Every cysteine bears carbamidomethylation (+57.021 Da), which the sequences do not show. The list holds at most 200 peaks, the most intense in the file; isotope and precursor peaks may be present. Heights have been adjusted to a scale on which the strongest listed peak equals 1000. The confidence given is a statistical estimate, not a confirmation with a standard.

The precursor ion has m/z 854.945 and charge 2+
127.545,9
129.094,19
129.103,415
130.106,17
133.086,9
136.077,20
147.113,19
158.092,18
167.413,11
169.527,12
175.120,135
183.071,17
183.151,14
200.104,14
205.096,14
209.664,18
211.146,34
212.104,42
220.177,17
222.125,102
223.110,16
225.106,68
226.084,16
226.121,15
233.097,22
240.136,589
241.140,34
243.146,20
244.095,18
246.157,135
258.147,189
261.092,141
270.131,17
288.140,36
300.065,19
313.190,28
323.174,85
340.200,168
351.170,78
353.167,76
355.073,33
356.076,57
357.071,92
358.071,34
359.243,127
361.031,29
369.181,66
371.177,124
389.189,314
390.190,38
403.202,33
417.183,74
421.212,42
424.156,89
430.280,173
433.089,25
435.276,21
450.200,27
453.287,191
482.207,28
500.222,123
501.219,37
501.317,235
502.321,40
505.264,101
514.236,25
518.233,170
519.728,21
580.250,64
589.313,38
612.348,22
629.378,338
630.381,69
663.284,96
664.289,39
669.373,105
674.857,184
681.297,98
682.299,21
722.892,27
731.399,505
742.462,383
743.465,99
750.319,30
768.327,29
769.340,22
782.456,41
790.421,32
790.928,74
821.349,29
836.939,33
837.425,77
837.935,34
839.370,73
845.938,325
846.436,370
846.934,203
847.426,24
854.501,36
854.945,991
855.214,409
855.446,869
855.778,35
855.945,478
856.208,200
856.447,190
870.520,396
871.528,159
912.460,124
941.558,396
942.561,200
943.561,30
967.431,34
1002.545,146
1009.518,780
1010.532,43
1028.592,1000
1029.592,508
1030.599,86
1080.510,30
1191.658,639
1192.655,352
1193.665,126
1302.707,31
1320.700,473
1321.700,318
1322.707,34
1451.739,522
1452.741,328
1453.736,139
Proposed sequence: EKMEYSAQLQAALAR [99%]
PTMs: none; Molecular formula: C73H121N21O24S; Calculated monoisotopic mass: 1707.8614 Da; Cleavages seen: 14 of 14; Source protein: Tyrosine-protein phosphatase non-receptor type 14 (PTPN14, Q15678); Residues: 729-743; Observed mass: 1707.875 Da; Stretches of unproven order: none
Assignments: 136.077 [imm(Y)], 158.092 [y1-NH3], 175.120 [y1], 200.104 [AQ internal], 233.097 [ME-CO internal], 240.136 [b2-H2O], 241.140 [b2-H2O isotope], 246.157 [y2], 258.147 [b2], 261.092 [ME internal], 313.190 [AQL internal], 359.243 [y3], 371.177 [b3-H2O], 389.189 [b3], 390.190 [b3 isotope], 424.156 [MEY internal], 430.280 [y4], 450.200 [YSAQ internal], 500.222 [b4-H2O], 501.317 [y5], 502.321 [y5 isotope], 518.233 [b4], 612.348 [y6-NH3], 629.378 [y6], 630.381 [y6 isotope], 663.284 [b5-H2O], 664.289 [b5-H2O isotope], 681.297 [b5], 682.299 [b5 isotope], 742.462 [y7], 743.465 [y7 isotope], 750.319 [b6-H2O], 768.327 [b6], 790.421 [y14^2], 821.349 [b7-H2O], 839.370 [b7], 845.938 [precursor-H2O^2], 846.436 [precursor-NH3^2], 846.934 [precursor-NH3^2 isotope], 854.945 [precursor^2], 855.446 [precursor^2 isotope], 855.945 [precursor^2 2nd isotope], 856.447 [precursor^2 3rd isotope], 870.520 [y8], 871.528 [y8 isotope], 941.558 [y9], 942.561 [y9 isotope], 943.561 [y9 2nd isotope], 967.431 [b8], 1028.592 [y10], 1029.592 [y10 isotope], 1030.599 [y10 2nd isotope], 1080.510 [b9], 1191.658 [y11], 1192.655 [y11 isotope], 1193.665 [y11 2nd isotope], 1320.700 [y12], 1321.700 [y12 isotope], 1322.707 [y12 2nd isotope], 1451.739 [y13], 1452.741 [y13 isotope], 1453.736 [y13 2nd isotope]

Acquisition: Sample: Homo sapiens. The protease used was trypsin. Fragmented by HCD.